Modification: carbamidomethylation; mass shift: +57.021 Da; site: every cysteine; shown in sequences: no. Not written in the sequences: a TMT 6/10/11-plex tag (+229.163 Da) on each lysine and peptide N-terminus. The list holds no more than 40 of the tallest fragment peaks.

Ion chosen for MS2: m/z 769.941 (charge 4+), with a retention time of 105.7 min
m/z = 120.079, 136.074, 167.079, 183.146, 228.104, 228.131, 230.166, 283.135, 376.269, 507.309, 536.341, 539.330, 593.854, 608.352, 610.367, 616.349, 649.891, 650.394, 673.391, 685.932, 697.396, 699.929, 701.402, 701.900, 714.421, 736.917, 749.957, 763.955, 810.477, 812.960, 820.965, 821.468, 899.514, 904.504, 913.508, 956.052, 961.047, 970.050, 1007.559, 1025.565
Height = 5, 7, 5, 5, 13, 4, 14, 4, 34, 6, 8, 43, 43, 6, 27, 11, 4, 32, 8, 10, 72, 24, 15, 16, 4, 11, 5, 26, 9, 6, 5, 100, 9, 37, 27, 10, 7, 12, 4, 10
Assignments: Y immonium (136.074), int. IN (228.131), tag ion (230.166), y1 (376.269), b6++ (536.341), y2 (539.330), b7++ (593.854), y3 (610.367), b8++ (650.394), y4 (697.396), b9++ (699.929), b5 (714.421), b10++ (763.955), y5 (810.477), b11-NH3++ (812.960), b11++ (821.468), b13-H2O++ (904.504), b13++ (913.508), b14-H2O++ (961.047), b14++ (970.050), y8-H2O (1007.559), y8 (1025.565)
First choice: SGINLKDLVQDPSLLGGTISAYK 0.99
Modified residues: only the fixed ones | Molecular formula: C130[13C]12H237N30[15N]3O41 | Intensity explained: 79% | Backbone bonds with an ion: 15 of 22 | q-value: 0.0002 | From protein: Gephyrin (Gphn, Q8BUV3) | Residues: 35-57 | Protein's organism: Mus musculus | Observed mass: 3075.735 Da

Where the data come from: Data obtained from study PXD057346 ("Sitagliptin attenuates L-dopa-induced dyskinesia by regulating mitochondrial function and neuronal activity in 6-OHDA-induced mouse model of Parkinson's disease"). Taxonomy: Mus musculus. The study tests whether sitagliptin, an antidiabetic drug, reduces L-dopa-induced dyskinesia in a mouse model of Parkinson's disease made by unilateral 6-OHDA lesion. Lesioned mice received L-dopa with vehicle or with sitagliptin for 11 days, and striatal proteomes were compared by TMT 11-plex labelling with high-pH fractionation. Sample details: run type: fraction series; material: striatum; mixed conditions: vehicle + L-dopa and sitagliptin + L-dopa; fraction: fraction 03. The enzyme used for digestion was trypsin. Spectra were acquired by HCD fragmentation; the instrument was Orbitrap Exploris 240.